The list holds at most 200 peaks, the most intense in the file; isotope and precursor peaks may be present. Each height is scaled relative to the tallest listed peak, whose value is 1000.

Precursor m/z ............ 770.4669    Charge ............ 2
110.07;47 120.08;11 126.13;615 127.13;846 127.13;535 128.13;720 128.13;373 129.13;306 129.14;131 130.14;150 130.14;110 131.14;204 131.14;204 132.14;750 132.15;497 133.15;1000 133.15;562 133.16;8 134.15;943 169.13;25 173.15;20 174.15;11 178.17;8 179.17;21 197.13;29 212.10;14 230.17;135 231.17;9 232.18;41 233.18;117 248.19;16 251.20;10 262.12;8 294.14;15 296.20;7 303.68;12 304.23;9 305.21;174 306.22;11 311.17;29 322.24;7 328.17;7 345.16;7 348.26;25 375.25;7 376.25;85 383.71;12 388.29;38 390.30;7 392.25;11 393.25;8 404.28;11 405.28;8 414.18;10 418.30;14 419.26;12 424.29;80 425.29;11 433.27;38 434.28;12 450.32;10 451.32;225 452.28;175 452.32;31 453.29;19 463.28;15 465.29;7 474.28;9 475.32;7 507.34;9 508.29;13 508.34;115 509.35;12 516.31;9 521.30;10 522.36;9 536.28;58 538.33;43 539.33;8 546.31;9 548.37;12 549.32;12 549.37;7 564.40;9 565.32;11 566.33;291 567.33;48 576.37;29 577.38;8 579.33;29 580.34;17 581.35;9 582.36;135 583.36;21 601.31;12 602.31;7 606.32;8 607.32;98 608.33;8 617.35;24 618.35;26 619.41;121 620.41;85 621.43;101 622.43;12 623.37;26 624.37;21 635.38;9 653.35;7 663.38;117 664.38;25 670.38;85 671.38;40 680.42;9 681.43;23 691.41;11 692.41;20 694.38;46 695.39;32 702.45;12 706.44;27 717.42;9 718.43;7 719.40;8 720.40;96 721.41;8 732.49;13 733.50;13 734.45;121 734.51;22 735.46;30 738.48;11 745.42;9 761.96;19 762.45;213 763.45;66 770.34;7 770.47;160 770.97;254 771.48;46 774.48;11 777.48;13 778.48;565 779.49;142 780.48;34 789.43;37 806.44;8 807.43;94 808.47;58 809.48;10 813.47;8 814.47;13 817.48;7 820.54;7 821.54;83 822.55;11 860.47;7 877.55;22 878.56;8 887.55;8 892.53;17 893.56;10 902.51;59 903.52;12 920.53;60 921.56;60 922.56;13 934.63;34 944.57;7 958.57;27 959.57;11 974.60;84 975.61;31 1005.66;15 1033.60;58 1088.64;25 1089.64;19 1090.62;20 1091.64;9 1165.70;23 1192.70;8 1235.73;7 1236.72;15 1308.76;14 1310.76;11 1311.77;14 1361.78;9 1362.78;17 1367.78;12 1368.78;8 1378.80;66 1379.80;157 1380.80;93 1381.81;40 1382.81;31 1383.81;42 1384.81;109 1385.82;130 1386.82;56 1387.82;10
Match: (tmtpro)-FNPVPVMK(tmtpro) (near certain, 99%)
Molecular formula: C60[13C]14H120N12[15N]4O16S; Calculated mass: 1538.9140 Da; Intensity explained: 71%; Backbone bonds with an ion: 7 of 7; Source protein: Hydroxyacyl-coenzyme A dehydrogenase, mitochondrial (HADH, Q16836); Species: Homo sapiens; Order not shown by the fragments: none
Interpreted peaks: 120.08 (imm F) | 126.13 (reporter ion) | 127.13 (reporter ion) | 127.13 (reporter ion) | 128.13 (reporter ion) | 128.13 (reporter ion) | 129.13 (reporter ion) | 129.14 (reporter ion) | 130.14 (reporter ion) | 130.14 (reporter ion) | 131.14 (reporter ion) | 131.14 (reporter ion) | 132.14 (reporter ion) | 132.15 (reporter ion) | 133.15 (reporter ion) | 133.15 (reporter ion) | 133.16 (reporter ion) | 134.15 (reporter ion) | 305.21 (tag ion) | 306.22 (tag ion isotope) | 311.17 (NPV internal) | 328.17 (PVM internal) | 393.25 (PVPV internal) | 424.29 (a1+) | 425.29 (a1+ isotope) | 451.32 (y1+) | 452.28 (b1+) | 452.32 (y1+ isotope) | 453.29 (b1+ isotope) | 538.33 (a2+) | 539.33 (a2+ isotope) | 566.33 (b2+) | 567.33 (b2+ isotope) | 582.36 (y2+) | 583.36 (y2+ isotope) | 635.38 (a3+) | 663.38 (b3+) | 664.38 (b3+ isotope) | 681.43 (y3+) | 734.45 (a4+) | 735.46 (a4+ isotope) | 745.42 (b4-NH3+) | 761.96 (precursor-NH3++) | 762.45 (b4+) | 763.45 (b4+ isotope) | 778.48 (y4+) | 779.49 (y4+ isotope) | 877.55 (y5+) | 878.56 (y5+ isotope) | 958.57 (b6+) | 959.57 (b6+ isotope) | 974.60 (y6+) | 975.61 (y6+ isotope) | 1088.64 (y7+)

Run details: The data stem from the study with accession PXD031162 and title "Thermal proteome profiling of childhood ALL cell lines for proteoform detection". Sample source (organism): Homo sapiens. Sample conditions: material: cells; health: childhood B cell precursor acute lymphoblastic leukemia; extract: soluble protein after heat treatment; fraction: 56. The enzyme used for digestion was trypsin. Data were collected with HCD fragmentation on Q Exactive HF.